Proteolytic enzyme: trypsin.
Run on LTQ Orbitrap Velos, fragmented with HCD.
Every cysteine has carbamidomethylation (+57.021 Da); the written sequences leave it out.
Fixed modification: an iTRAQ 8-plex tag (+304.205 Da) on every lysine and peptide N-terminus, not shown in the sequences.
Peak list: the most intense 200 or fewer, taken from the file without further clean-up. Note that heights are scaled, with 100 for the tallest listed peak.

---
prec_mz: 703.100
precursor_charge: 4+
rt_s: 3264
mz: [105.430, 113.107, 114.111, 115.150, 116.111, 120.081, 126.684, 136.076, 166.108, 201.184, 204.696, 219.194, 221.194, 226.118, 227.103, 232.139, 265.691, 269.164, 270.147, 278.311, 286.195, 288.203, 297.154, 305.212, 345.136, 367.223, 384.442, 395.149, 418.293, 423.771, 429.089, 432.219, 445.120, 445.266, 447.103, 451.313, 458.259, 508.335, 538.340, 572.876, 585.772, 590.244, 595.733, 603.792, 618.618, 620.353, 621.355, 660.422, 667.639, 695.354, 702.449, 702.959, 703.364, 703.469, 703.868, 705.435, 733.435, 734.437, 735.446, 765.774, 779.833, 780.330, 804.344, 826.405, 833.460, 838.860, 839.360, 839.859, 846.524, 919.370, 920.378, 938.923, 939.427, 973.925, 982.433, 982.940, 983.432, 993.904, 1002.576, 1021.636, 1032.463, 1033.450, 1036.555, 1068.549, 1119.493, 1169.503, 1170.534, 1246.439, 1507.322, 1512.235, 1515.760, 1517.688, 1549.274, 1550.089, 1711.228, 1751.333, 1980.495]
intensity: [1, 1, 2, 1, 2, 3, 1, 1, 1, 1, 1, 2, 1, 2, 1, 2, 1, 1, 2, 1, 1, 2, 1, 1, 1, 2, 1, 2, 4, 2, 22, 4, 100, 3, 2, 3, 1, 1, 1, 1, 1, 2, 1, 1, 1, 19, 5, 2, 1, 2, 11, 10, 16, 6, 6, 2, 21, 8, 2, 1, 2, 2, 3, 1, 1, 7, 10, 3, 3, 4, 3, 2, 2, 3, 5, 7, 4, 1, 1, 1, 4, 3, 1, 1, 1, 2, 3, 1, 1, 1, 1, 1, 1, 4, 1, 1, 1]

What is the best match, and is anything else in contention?
ISDLISSITQDYHLDEQDAEGR
Assignment confidence: confident, 99%
Alternatives: none

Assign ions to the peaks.
733.435 b4 | 620.353 b3 | 839.360 y14++ isotope | 734.437 b4 isotope | 982.940 y17++ isotope | 838.860 y14++ | 621.355 b3 isotope | 982.433 y17++ | 418.293 b1 | 1032.463 y9 | 919.370 y8 | 983.432 y17++ 2nd isotope | 432.219 y4 | 839.859 y14++ 2nd isotope | 973.925 y17-NH3++ | 846.524 b5 | 920.378 y8 isotope | 804.344 y7 | 1033.450 y9 isotope | 232.139 y2 | 939.427 y16++ isotope | 1169.503 y10 | 938.923 y16++ | 735.446 b4 2nd isotope | 114.111 tag reporter | 116.111 tag reporter | 705.435 a4 | 136.076 immonium Y | 345.136 internal TQD | 305.212 cleaved tag | 1002.576 b7-H2O | 113.107 tag reporter

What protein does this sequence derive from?
Keratinocyte differentiation factor 1 (Kdf1, Q6AY88, Rattus norvegicus), residues 275 to 296.

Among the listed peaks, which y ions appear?
y2, y4, y7, y8, y9, y10, y14, y16 and y17.